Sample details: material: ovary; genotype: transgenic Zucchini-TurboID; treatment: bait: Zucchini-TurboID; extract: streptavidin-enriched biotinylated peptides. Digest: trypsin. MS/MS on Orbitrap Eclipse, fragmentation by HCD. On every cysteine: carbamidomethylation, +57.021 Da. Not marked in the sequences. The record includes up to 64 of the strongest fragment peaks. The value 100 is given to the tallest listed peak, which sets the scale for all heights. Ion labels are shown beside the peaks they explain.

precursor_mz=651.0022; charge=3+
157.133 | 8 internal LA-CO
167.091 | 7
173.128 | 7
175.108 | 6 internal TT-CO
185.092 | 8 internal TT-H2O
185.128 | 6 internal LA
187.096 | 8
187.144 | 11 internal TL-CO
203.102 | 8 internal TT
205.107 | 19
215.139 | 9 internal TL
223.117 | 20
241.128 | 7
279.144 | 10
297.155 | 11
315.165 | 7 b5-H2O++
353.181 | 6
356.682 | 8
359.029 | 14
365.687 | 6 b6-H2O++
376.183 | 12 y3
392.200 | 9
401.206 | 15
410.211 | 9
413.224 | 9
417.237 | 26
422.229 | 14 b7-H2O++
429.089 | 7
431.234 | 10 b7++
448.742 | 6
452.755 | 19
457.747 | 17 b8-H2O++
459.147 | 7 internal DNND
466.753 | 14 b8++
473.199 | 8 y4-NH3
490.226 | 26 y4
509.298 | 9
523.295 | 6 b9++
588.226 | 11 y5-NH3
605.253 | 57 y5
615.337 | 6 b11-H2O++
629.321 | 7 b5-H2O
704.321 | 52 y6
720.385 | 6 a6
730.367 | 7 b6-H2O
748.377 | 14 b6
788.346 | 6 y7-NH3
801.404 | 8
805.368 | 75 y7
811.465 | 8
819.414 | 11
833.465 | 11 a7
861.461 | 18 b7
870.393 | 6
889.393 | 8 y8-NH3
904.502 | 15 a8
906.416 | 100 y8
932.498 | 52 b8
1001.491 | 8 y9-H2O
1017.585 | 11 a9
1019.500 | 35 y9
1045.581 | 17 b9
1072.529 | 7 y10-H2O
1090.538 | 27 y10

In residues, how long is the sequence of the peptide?
Residue count: 17.

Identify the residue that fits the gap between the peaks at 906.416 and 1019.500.
The distance between the peaks is 113.084, which fits the residue mass of leucine or isoleucine (L/I), 113.084.

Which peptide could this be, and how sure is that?
RKTCTTLALTTVDNNDK
Conf.: 0.99